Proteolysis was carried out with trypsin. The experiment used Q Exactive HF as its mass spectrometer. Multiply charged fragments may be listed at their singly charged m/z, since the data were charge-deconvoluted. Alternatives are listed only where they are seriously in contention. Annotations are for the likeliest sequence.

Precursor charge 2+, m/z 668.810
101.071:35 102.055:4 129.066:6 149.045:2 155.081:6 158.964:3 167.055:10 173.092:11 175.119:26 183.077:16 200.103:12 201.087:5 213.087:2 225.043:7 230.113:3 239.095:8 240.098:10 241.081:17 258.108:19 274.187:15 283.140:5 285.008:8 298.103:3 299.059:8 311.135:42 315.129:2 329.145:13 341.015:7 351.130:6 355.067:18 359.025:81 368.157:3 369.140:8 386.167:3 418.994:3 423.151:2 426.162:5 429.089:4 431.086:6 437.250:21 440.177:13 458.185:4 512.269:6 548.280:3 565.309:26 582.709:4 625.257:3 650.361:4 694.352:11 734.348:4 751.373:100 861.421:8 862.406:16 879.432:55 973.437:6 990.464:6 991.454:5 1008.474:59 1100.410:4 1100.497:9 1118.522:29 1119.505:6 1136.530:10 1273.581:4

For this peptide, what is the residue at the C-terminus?
Arginine [R].

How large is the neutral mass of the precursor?
1335.605 Da, obtained as 2 × (m/z − 1.00728).

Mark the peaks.
y1 +R 175.119, y2 +V 274.187, y3 +Y 437.250, y4 +Q 565.309, y5 +E 694.352, y6 +G 751.373, y7 +Q 879.432, y8 +E 1008.474, y9 +Q 1136.530, b2 +EA 201.087, b3 +Q 329.145, b4 +E 458.185, y4-NH3 548.280, y6-NH3 734.348, y7-H2O 861.421, y7-NH3 862.406, y8-H2O 990.464, y8-NH3 991.454, y9-H2O 1118.522, y9-NH3 1119.505, b2-H2O 183.077, b3-H2O 311.135, b4-H2O 440.177, b6-H2O 625.257, a1 102.055, a2 173.092, int. AQ 200.103, int. QE-CO 230.113, int. QE-H2O 240.098, int. QE 258.108, int. EQG 315.129, int. QEQ-H2O 368.157, int. QEQ 386.167, immonium Q 101.071

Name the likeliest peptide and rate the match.
EAQEQGEQYVR [confident, 99%]

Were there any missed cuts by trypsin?
No missed sites.

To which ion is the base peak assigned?
The ion y6 gives the peak at m/z 751.373; it corresponds to the last 6 residues (GEQYVR), charge 1+.

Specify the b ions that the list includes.
b2, b3 and b4.